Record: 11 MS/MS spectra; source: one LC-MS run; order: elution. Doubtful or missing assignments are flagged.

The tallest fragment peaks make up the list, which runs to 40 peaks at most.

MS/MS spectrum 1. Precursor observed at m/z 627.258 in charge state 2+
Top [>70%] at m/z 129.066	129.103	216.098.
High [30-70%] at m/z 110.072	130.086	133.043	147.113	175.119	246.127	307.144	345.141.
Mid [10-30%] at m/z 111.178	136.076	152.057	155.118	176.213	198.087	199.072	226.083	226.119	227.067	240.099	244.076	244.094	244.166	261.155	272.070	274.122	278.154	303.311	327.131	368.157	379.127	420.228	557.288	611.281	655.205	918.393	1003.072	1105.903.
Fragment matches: none
Sequence: unidentified

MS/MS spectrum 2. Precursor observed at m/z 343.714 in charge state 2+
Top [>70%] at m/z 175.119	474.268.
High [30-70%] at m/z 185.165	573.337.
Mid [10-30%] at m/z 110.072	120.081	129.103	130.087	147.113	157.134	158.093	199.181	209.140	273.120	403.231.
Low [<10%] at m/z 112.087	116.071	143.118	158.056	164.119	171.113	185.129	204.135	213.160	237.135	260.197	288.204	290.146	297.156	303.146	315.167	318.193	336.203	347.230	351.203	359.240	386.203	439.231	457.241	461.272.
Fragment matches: {"y1 +K": 147.113, "y2 +L": 260.197, "y3 +S": 347.230, "y5 +GG": 461.272, "y1-H2O": 129.103, "y1-NH3": 130.087}
Sequence: KPGGSLK
How sure: weak, 40%
Not ruled out: GKPGSIK (very weak, 25%); GLIQAGK (very weak, 15%); none of these (very weak, 20%)
Another sequence also explains some of the peaks.

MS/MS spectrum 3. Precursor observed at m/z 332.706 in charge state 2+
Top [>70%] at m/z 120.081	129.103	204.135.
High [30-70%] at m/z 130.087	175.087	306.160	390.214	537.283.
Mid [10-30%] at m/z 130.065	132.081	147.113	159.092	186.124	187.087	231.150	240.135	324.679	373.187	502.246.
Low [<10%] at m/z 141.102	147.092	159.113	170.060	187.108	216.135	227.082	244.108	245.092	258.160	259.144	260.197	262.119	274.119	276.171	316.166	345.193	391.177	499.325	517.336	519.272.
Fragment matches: none
Sequence: unknown

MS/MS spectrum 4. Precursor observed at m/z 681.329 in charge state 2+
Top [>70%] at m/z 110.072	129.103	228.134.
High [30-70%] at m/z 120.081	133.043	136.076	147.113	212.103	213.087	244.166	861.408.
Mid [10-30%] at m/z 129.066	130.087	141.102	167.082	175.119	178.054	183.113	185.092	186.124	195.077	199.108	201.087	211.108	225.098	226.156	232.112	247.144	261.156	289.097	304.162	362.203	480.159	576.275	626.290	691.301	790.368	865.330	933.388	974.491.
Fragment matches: {"y1 +R": 175.119, "y5": 576.275, "y6 +D": 691.301, "y7 +V": 790.368, "y8 +A": 861.408, "y9 +L": 974.491, "b2 +GA": 129.066, "b3 +C(cam)": 289.097, "C(cam) immonium": 133.043}
Sequence: GAC(cam)VLAVDENASR
How sure: strong, 90%
Not ruled out: none

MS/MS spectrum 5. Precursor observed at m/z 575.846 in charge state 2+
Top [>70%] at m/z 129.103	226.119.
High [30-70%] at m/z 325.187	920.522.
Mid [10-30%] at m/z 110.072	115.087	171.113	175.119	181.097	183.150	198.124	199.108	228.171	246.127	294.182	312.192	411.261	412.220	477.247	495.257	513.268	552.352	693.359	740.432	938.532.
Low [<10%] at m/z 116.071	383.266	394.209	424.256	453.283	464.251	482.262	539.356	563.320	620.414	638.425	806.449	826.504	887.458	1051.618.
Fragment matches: none
Sequence: unknown

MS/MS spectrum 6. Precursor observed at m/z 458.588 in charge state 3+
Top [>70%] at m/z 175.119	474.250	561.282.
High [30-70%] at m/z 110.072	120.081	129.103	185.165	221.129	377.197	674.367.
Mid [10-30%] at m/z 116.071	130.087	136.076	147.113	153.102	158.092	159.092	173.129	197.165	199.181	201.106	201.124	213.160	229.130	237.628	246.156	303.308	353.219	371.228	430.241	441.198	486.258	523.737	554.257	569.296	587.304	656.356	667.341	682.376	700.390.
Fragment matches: {"y1 +R": 175.119, "y2 +A": 246.156, "y3 +M": 377.197, "y4 +P": 474.250, "y4++": 237.628, "y5 +S": 561.282, "y6 +L": 674.367, "b3 +KLE": 371.228, "b4 +D": 486.258, "b5 +T": 587.304, "b6 +I": 700.390, "y1-NH3": 158.092, "y2-NH3": 229.130, "y6-H2O": 656.356, "b3-H2O": 353.219, "b5-H2O": 569.296, "b6-H2O": 682.376, "int. LS-CO": 173.129, "int. LS": 201.124}
Sequence: KLEDTILSPMAR
How sure: very strong, 99%
Not ruled out: none

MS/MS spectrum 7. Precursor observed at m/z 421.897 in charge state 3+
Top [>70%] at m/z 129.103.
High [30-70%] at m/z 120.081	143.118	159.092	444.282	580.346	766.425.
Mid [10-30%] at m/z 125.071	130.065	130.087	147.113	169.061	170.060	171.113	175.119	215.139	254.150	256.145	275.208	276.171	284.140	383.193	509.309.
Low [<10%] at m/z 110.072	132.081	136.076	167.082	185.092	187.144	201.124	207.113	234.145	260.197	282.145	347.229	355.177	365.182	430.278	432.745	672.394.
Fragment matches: {"y1 +K": 147.113, "y2 +K": 275.208, "y4 +SF": 509.309, "y5 +A": 580.346, "y6 +W": 766.425, "y1-H2O": 129.103, "y1-NH3": 130.087, "b2-H2O": 169.061, "b3-H2O": 282.145, "b4-H2O": 383.193, "int. PWA": 355.177, "F immonium": 120.081, "W immonium": 159.092}
Sequence: EGITPWASFKK
How sure: very strong, 98%
Not ruled out: none

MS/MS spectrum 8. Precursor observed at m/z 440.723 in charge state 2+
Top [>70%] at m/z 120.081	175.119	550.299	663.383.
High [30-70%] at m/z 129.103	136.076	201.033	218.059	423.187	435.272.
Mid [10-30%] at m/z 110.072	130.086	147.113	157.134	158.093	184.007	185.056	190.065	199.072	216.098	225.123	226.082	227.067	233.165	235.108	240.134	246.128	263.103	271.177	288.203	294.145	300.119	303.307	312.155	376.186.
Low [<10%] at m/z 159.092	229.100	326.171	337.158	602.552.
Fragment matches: {"y1 +R": 175.119, "y2 +L": 288.203, "y3 +F": 435.272, "y4 +D": 550.299, "y5 +L": 663.383, "b2 +GC(cam)": 218.059, "y1-NH3": 158.093, "y2-NH3": 271.177, "a2": 190.065, "int. DF-CO": 235.108, "int. DF": 263.103, "int. LDF": 376.186, "F immonium": 120.081}
Sequence: GC(cam)LDFLR
How sure: strong, 90%
Not ruled out: none

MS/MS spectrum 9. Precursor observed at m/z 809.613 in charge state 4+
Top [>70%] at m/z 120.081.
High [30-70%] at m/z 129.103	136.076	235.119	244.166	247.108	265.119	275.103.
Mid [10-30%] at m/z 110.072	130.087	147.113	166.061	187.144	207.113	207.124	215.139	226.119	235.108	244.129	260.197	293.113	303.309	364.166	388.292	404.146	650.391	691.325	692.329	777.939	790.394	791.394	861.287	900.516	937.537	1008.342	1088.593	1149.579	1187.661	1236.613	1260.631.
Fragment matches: none
Sequence: no confident match

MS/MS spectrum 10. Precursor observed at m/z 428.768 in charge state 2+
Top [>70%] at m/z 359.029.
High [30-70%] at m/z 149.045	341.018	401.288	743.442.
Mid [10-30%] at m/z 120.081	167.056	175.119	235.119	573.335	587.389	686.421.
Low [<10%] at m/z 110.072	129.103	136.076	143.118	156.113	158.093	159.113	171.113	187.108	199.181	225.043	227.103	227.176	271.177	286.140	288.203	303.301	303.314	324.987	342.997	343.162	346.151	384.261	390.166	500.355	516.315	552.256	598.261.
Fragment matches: {"y1 +R": 175.119, "y2 +I": 288.203, "y3 +I": 401.288, "y4 +D": 516.315, "y5 +G": 573.335, "y6 +I": 686.421, "y7 +G": 743.442, "b2 +IG": 171.113, "y1-NH3": 158.093, "y2-NH3": 271.177, "y3-NH3": 384.261, "a2": 143.118, "int. IGD": 286.140, "int. GIGD": 343.162}
Sequence: IGIGDIIR
How sure: very strong, 99%
Not ruled out: none

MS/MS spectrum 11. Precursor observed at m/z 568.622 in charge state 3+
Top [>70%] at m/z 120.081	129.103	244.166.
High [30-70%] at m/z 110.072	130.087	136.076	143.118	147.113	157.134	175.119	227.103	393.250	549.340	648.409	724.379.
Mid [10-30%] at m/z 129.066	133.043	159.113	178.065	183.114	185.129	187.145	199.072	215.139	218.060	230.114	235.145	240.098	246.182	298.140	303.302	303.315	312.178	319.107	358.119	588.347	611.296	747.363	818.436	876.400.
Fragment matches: none
Sequence: unassigned

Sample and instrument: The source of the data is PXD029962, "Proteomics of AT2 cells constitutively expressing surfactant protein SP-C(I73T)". The sample derives from Mus musculus. Sample conditions: strain: C57BL/6J; material: isolated lung alveolar type 2 cells; genotype: Sftpc I73T knock-in (I73T/CreERT). Digested with trypsin. MS instrument: Q Exactive HF | fragmentation: HCD.